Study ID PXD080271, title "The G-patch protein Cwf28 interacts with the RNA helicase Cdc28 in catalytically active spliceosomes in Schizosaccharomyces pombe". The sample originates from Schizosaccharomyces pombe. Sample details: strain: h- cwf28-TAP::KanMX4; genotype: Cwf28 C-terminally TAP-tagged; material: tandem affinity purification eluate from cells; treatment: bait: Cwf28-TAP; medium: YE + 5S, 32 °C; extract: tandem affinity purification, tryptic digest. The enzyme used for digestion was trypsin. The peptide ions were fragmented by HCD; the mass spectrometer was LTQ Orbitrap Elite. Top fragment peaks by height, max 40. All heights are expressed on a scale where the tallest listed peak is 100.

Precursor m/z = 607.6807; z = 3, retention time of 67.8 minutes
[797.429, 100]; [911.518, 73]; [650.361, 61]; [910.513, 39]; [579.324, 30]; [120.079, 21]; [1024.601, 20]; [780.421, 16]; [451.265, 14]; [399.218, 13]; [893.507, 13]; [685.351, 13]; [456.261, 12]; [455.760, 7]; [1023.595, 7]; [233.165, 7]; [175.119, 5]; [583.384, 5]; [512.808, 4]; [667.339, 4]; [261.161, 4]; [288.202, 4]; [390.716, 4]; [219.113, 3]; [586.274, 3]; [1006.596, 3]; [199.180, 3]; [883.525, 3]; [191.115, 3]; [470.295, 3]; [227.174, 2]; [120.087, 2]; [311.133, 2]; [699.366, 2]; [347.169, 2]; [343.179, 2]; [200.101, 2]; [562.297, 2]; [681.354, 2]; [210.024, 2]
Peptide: EAQKEVLIIFAQYLR
ID confidence: 0.99
Other possibilities: none in contention
Elemental formula: C85H137N21O23
Monoisotopic mass: 1820.0196 Da
Precursor mass error: +0.4 ppm
Explained intensity: 96%
Backbone bonds with an ion: 9 of 14
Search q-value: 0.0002
Source protein: Elongator complex protein 1 (elp1, O59704)
Taxon: Schizosaccharomyces pombe
Measured neutral mass: 1820.020 Da
Peak labels:
m/z 120.079: imm. F
m/z 175.119: y1+
m/z 199.180: internal-LI-CO
m/z 200.101: internal-AQ
m/z 219.113: internal-FA
m/z 227.174: internal-LI
m/z 233.165: internal-IF-CO
m/z 261.161: internal-IF
m/z 288.202: y2+
m/z 311.133: b3-H2O+
m/z 343.179: b6++
m/z 347.169: internal-FAQ
m/z 390.716: b7-H2O++
m/z 399.218: y6++
m/z 451.265: y3+
m/z 455.760: y7++
m/z 456.261: b8++
m/z 470.295: internal-KEVL
m/z 512.808: b9++
m/z 562.297: y4-NH3+
m/z 579.324: y4+
m/z 650.361: y5+
m/z 667.339: b6-H2O+
m/z 685.351: b6+
m/z 780.421: b7-H2O+
m/z 797.429: y6+
m/z 883.525: a8+
m/z 893.507: b8-H2O+
m/z 910.513: y7+
m/z 911.518: b8+
m/z 1006.596: b9-H2O+
m/z 1023.595: y8+
m/z 1024.601: b9+